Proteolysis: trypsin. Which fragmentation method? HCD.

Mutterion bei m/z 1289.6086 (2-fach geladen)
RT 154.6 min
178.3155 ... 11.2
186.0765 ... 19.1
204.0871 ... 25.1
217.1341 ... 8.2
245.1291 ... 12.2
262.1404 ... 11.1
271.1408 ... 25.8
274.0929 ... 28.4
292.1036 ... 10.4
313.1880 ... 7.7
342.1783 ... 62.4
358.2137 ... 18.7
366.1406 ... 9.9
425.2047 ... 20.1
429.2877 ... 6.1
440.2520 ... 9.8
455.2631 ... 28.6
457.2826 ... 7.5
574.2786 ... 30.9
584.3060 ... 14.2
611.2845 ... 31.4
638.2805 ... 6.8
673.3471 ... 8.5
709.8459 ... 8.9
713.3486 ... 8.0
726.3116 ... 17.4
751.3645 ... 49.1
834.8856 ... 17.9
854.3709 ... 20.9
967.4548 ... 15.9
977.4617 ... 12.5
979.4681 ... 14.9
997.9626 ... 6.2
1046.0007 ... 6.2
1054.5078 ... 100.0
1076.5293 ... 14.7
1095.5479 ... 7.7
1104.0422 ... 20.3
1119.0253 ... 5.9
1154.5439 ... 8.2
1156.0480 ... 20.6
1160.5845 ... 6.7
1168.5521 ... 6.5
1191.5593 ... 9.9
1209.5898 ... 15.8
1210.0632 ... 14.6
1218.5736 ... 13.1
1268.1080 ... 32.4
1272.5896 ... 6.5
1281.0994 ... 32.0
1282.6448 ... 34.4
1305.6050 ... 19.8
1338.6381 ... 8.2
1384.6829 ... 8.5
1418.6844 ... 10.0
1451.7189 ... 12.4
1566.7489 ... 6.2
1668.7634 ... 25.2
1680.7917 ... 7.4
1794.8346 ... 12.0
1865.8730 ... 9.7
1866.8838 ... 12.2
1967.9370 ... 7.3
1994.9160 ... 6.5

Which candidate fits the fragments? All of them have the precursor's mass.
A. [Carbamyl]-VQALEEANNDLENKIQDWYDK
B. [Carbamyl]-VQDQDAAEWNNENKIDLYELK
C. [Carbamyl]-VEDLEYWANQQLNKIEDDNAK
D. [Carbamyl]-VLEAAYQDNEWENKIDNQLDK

Final answer: A, [Carbamyl]-VQALEEANNDLENKIQDWYDK. Matches among the b and y ions: 25 for A, 3 for B, 1 for C and 2 for D.

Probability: 90%
Peak annotations: 262.1404: y2 | 271.1408: b2 | 313.1880: internal QAL | 342.1783: b3 | 425.2047: y3 | 455.2631: b4 | 584.3060: b5 | 611.2845: y4 | 713.3486: b6 | 726.3116: y5 | 854.3709: y6 | 967.4548: y7 | 997.9626: y16^2 | 1095.5479: y8 | 1119.0253: y18^2 | 1154.5439: y19^2 | 1209.5898: y9 | 1210.0632: y20-NH3^2 | 1218.5736: y20^2 | 1281.0994: prec-NH3^2 | 1338.6381: y10 | 1451.7189: y11 | 1566.7489: y12 | 1680.7917: y13 | 1794.8346: y14 | 1865.8730: y15 | 1866.8838: y15 isotope | 1967.9370: b17 | 1994.9160: y16